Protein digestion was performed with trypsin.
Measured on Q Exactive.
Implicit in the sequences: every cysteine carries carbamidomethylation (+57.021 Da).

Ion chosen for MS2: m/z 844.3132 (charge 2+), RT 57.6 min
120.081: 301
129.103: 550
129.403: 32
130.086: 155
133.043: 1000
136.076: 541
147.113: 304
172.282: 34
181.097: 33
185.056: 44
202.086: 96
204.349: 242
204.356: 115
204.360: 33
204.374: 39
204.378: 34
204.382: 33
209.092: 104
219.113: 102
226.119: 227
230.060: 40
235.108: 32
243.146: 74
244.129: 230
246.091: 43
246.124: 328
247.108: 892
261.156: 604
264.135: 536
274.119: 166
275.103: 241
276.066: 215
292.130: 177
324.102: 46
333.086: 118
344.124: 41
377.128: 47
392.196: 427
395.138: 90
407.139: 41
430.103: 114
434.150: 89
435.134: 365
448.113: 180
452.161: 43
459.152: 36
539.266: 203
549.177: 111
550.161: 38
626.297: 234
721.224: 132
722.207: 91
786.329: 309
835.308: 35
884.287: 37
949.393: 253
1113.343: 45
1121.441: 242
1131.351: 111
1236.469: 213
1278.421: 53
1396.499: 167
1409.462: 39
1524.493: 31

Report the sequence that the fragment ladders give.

The uncharged mass of the precursor at m/z 844.3132 (2+) is 1686.612 Da.

Reading the y ions from the C-terminus, with water plus a proton (19.018) as the start:
y1 147.113: +128.095 = K
y2 261.156: +114.043 = N
y3 392.196: +131.040 = M
y4 539.266: +147.070 = F
y5 626.297: +87.031 = S
y6 786.329: +160.032 = C(+57.02)
y7 949.393: +163.064 = Y
y9 1121.441: +172.048 = a gap, perhaps D + G
y10 1236.469: +115.028 = D
y11 1396.499: +160.030 = C(+57.02)
Whole peptide (MH+) minus the last y ion: 291.12 = a gap, perhaps Q + Y

With a proton (1.007) as the starting point, the b ladder from the N-terminus reads:
b2 292.130: +291.123 = a gap, perhaps Q + Y
b3 452.161: +160.031 = C(+57.02)

These steps get as far as <gap 291.123>CD<gap 172.048>YCSFMNK, leaving the gaps open.

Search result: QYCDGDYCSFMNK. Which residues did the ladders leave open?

291.123: QY, 291.122 by calculation
172.048: GD, 172.048 by calculation
Peptide mass: 1686.611 Da (calculated).

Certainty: very strong, 99%
Identified fragments: 147.113 [y1], 261.156 [y2], 392.196 [y3], 539.266 [y4], 626.297 [y5], 786.329 [y6], 949.393 [y7], 1121.441 [y9], 1236.469 [y10], 1396.499 [y11], 292.130 [b2], 452.161 [b3], 129.103 [y1-18], 130.086 [y1-17], 243.146 [y2-18], 244.129 [y2-17], 274.119 [b2-18], 275.103 [b2-17], 434.150 [b3-18], 435.134 [b3-17], 549.177 [b4-18], 550.161 [b4-17], 721.224 [b6-18], 722.207 [b6-17], 884.287 [b7-18], 1131.351 [b9-18], 1278.421 [b10-18], 1409.462 [b11-18], 1524.493 [b12-17], 264.135 [a2], 835.308 [precursor-18^2], 235.108 [internal SF], 246.091 [internal MN], 276.066 [internal CD], 324.102 [internal YC], 333.086 [internal CDG], 377.128 [internal CSF-18], 395.138 [internal CSF], 448.113 [internal CDGD], 120.081 [imm F], 133.043 [imm C(cam)], 136.076 [imm Y]